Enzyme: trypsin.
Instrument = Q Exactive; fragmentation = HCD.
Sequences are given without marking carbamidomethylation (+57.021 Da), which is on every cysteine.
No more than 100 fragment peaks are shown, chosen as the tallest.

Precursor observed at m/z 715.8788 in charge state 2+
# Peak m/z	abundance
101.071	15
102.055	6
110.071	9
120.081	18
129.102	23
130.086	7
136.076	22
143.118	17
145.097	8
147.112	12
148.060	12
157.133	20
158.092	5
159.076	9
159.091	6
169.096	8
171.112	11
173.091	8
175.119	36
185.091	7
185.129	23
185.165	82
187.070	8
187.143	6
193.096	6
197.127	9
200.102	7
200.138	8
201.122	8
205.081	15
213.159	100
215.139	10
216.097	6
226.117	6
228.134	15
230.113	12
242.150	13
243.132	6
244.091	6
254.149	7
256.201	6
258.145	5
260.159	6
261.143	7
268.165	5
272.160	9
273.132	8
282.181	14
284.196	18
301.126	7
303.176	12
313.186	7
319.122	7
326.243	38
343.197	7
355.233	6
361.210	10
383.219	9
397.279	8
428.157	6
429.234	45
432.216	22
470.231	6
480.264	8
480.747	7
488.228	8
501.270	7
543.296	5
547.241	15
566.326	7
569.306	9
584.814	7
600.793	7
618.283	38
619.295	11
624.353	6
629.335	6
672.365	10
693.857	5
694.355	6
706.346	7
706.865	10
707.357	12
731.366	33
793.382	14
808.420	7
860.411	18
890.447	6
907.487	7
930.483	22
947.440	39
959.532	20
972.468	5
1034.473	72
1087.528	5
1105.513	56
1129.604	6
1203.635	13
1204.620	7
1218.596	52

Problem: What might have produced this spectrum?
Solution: {"LVLASSELADEGAR": "99%"}

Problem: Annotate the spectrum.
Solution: 102.055 = imm. E, 157.133 = int LA-CO, 158.092 = y1-NH3, 159.076 = int AS, 175.119 = y1, 185.129 = int LA, 185.165 = a2, 187.070 = int AD, 213.159 = b2, 215.139 = int EL-CO, 243.132 = int EL, 254.149 = int LAS-H2O, 272.160 = int LAS, 284.196 = int VLA, 303.176 = y3, 326.243 = b3, 397.279 = b4, 432.216 = y4, 547.241 = y5, 600.793 = y12-H2O++, 618.283 = y6, 706.865 = prec-H2O++, 707.357 = prec-NH3++, 731.366 = y7, 860.411 = y8, 947.440 = y9, 1034.473 = y10, 1105.513 = y11, 1218.596 = y12

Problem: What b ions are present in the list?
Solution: b2, b3 and b4.